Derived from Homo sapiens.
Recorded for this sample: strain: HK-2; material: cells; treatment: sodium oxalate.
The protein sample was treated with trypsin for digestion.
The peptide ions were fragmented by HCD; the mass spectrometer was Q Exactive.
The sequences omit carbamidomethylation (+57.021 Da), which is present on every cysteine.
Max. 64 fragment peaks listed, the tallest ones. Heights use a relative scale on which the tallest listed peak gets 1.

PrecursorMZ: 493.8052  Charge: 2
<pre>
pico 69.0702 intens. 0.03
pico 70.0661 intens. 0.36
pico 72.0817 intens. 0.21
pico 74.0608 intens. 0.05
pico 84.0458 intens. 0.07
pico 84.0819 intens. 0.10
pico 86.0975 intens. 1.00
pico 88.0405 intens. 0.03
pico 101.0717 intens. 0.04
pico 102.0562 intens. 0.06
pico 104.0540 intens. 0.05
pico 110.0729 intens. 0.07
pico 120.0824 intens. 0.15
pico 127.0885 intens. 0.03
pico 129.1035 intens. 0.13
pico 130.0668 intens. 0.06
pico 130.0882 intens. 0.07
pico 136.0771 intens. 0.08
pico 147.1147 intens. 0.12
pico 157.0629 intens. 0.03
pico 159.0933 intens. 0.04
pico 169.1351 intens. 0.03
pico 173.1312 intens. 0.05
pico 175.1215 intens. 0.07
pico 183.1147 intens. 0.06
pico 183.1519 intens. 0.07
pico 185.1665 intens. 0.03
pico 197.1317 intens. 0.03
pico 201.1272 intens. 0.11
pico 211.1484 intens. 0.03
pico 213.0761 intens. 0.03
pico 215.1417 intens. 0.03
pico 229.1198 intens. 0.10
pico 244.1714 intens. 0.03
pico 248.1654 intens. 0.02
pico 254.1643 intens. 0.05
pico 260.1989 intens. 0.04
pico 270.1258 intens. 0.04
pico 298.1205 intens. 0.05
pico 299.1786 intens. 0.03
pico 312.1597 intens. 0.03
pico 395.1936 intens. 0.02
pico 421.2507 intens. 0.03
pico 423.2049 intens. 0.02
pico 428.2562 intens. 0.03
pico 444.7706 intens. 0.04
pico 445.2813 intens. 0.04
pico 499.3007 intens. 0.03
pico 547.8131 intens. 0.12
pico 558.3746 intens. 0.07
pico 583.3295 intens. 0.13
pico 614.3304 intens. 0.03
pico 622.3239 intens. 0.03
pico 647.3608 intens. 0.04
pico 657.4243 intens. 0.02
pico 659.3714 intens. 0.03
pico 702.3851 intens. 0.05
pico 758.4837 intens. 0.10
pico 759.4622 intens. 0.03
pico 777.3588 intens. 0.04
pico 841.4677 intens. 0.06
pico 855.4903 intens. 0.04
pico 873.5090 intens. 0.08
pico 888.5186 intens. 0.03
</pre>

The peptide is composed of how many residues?
It has 9 residues.

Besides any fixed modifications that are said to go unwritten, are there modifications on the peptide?
No.

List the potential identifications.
{"IDTVINALK": "99%"}

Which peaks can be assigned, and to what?
147.1147 y1+ | 260.1989 y2+ | 445.2813 y4+ | 758.4837 y7+ | 873.5090 y8+ | 229.1198 b2+ | 129.1035 y1-H2O+ | 130.0882 y1-NH3+ | 428.2562 y4-NH3+ | 855.4903 y8-H2O+ | 312.1597 b3-H2O+ | 201.1272 a2+ | 72.0817 Imm-V | 74.0608 Imm-T | 84.0819 Imm-K-NH3 | 86.0975 Imm-L/I | 88.0405 Imm-D

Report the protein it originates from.
AP-2 complex subunit alpha-1 (AP2A1, O95782), residues 370 to 378.

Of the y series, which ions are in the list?
y1, y2, y4, y7 and y8.

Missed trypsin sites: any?
Missed sites: 0.

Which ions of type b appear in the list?
b2.